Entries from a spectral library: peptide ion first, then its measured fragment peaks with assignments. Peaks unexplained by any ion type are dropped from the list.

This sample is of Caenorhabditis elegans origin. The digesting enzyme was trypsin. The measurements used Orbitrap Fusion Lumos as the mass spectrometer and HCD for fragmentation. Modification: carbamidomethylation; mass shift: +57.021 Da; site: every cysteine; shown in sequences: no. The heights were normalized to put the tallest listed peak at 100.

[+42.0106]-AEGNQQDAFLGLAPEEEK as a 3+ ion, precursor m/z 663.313
120.081  37 (imm. F)
129.103  10 (y1-H2O)
147.113  11 (y1)
243.102  10 (b2)
258.147  8 (y2-H2O)
405.204  8 (y3)
485.191  10 (internal-PEEE)
542.220  13 (b5)
631.301  100 (y5)
702.339  63 (y6)
785.315  8 (b7)
815.426  18 (y7)
839.336  14 (b8-NH3)
856.350  12 (b8)
872.446  89 (y8)
985.537  21 (y9)
Match probability: 99%